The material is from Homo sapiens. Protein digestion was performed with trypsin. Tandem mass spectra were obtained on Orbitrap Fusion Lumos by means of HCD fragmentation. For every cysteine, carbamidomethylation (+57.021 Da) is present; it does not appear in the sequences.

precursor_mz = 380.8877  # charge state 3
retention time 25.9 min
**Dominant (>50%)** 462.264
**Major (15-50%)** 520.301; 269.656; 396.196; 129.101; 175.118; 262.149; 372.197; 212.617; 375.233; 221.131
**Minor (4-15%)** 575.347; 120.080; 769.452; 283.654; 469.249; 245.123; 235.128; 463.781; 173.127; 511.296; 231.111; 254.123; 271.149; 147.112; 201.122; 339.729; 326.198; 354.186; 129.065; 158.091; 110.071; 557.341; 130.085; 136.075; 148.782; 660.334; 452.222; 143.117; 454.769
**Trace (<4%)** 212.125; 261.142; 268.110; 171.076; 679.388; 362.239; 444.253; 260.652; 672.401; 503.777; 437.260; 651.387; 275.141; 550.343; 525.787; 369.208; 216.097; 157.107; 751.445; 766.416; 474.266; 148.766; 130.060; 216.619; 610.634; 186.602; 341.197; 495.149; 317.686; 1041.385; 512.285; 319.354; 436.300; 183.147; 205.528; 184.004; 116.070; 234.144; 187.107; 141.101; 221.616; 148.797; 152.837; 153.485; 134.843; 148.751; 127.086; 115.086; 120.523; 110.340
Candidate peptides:
1. TNRPPLSLSR (99%)
Elemental formula: C48H85N17O15
Calculated monoisotopic mass: 1139.6411 Da
Precursor mass error: +0.1 ppm
Source protein: Large ribosomal subunit protein eL18 (RPL18, Q07020)
Residues: 56-65
Observed mass: 1139.641 Da
Residues whose order the peaks leave open: none
Peak assignments: {"462.264": "y4", "520.301": "y9++", "175.118": "y1", "262.149": "y2", "372.197": "b3", "375.233": "y3", "575.347": "y5", "769.452": "y7", "283.654": "b5++", "469.249": "b4", "245.123": "y2-NH3", "235.128": "b4++", "173.127": "internal LS-CO", "511.296": "y9-H2O++", "271.149": "internal NR", "201.122": "internal LS", "354.186": "b3-H2O", "158.091": "y1-NH3", "557.341": "y5-H2O", "452.222": "b4-NH3", "454.769": "y8-NH3++", "679.388": "b6", "444.253": "y4-H2O", "672.401": "y6", "651.387": "a6", "275.141": "b5-NH3++", "216.097": "b2", "157.107": "y1-H2O", "751.445": "y7-H2O", "766.416": "b7", "186.602": "b3++"}